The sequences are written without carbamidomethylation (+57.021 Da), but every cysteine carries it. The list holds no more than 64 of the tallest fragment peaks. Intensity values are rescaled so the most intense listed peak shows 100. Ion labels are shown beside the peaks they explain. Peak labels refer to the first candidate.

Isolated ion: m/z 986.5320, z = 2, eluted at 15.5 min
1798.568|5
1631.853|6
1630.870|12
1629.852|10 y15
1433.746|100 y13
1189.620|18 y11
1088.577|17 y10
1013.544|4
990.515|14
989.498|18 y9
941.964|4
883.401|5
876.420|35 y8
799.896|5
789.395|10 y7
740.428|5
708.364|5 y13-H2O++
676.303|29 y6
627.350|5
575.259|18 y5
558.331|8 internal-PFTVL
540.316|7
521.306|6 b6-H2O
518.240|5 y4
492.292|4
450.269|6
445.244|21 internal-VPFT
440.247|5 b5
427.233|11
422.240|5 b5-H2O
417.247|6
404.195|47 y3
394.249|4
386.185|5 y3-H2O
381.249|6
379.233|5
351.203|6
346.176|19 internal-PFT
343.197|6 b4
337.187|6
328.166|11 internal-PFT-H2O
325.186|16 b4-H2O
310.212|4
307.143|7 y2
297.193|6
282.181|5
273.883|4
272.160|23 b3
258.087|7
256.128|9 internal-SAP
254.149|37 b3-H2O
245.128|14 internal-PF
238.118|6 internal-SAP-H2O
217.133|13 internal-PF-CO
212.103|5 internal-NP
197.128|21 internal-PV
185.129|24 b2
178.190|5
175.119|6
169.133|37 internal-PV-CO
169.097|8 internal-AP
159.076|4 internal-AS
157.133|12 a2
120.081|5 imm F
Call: LASAPVPFTVLSLTGNPCK
Estimated confidence: 99%
Alternatives: -
Elemental formula: C89H146N22O26S
Theoretical neutral mass: 1971.0499 Da
Bonds covered: 15 of 18
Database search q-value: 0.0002
Residues whose order the peaks leave open: L1-A2, P7-F8, C18-K19

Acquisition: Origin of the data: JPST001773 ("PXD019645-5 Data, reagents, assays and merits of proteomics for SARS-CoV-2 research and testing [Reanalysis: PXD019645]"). Protein cleavage by trypsin. Data acquired on Orbitrap Fusion Lumos.